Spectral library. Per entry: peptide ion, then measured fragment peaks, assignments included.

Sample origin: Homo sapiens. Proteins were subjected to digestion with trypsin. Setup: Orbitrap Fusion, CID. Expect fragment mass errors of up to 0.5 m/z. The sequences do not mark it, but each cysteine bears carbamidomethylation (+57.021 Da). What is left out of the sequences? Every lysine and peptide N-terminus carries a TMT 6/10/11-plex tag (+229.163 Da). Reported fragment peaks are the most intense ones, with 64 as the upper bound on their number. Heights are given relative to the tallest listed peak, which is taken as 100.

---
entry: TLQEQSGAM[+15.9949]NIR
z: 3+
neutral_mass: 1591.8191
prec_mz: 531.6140
MZ: [230.25,248.23,286.76,288.25,339.31,351.46,359.63,376.30,382.68,402.56,415.30,430.57,436.69,438.09,440.85,444.54,447.07,449.89,458.93,469.71,478.47,481.76,487.35,489.20,491.25,493.41,496.26,499.58,501.43,502.59,504.87,510.18,511.33,513.57,514.42,516.03,517.35,520.09,522.66,525.65,549.53,559.75,572.32,573.50,596.49,603.87,620.34,645.13,650.66,653.54,654.54,673.55,677.23,678.27,701.27,702.20,703.48,704.29,709.98,717.75,764.41,829.22,903.22,904.30]
ab: [3,4,4,4,5,12,7,7,7,6,12,3,10,5,3,8,10,20,29,16,14,3,9,5,3,15,13,5,4,4,11,25,4,8,6,5,17,100,22,12,8,4,13,4,4,12,6,4,3,3,30,6,24,5,7,3,8,6,12,4,18,5,7,4]
label: [null,null,null,"y2","y6++","b4++",null,null,"y7++",null,null,null,null,null,null,null,"y8++","b6-H2O++","b6++",null,"b7-H2O++",null,"b7++",null,null,null,null,null,null,null,null,null,null,null,null,null,null,null,null,"p-H2O+++","y4",null,"b3","b3 13C",null,null,"y5",null,null,null,null,null,"y6","y6 13C",null,null,null,null,"b11++",null,"y7",null,null,null]
Match probability: 0.99

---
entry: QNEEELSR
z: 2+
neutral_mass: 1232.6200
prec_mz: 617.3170
MZ: [230.24,343.40,358.15,360.19,375.14,376.19,430.53,471.09,472.22,484.56,486.12,487.19,488.34,504.34,505.37,510.86,515.15,516.22,539.24,541.26,542.31,553.20,555.36,562.63,563.72,567.74,568.81,571.26,572.65,573.32,575.99,576.70,577.30,578.14,581.37,582.55,583.32,585.29,586.29,587.12,587.99,589.36,591.05,594.38,595.37,596.09,597.33,599.15,600.11,601.33,602.64,605.09,608.46,626.63,633.46,635.48,730.08,859.28,876.33,1059.22,1075.09,1076.23,1077.09,1079.29]
ab: [10,6,10,7,13,8,10,8,10,6,5,7,6,11,6,6,7,5,12,6,6,15,6,6,6,6,8,51,9,10,21,8,10,7,13,5,6,31,16,18,9,15,6,19,16,17,12,95,47,18,5,16,100,20,9,20,9,19,6,5,11,5,5,8]
label: [null,null,"b1",null,"y3",null,null,null,"b2",null,"y4-H2O","y4-NH3",null,"y4",null,null,null,null,null,null,null,null,null,null,null,null,null,null,null,"a3",null,null,null,null,null,null,"b3-H2O",null,null,null,null,null,null,null,null,null,null,null,null,null,null,null,"p-H2O++",null,"y5",null,null,"b5","y7",null,null,null,null,null]
Match probability: 0.99